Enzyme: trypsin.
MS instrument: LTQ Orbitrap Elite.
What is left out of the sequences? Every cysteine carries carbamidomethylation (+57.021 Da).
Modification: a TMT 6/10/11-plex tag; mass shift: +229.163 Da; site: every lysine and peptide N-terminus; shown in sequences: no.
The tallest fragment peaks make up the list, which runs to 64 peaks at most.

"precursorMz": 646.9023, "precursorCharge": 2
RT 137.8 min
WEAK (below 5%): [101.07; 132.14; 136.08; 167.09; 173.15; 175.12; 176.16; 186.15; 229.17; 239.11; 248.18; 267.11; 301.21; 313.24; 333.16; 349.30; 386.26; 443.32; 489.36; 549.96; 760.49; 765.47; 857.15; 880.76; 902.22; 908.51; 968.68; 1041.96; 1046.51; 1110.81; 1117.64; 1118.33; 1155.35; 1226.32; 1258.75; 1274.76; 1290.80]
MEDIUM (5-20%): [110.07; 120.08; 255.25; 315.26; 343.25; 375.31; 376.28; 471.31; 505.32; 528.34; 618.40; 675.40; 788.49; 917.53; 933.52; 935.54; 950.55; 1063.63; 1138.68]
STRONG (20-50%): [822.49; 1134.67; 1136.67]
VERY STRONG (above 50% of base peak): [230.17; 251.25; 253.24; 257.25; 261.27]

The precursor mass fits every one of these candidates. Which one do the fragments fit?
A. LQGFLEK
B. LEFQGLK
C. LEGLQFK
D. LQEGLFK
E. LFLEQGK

Answer: A

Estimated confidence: very high
Peak annotations:
376.28	y1
505.32	y2
618.40	y3
765.47	y4
822.49	y5
950.55	y6
343.25	b1
471.31	b2
528.34	b3
675.40	b4
788.49	b5
917.53	b6
933.52	y6-NH3
315.26	a1
443.32	a2
760.49	a5
333.16	int. QGF
101.07	immonium Q
120.08	immonium F
230.17	tag ion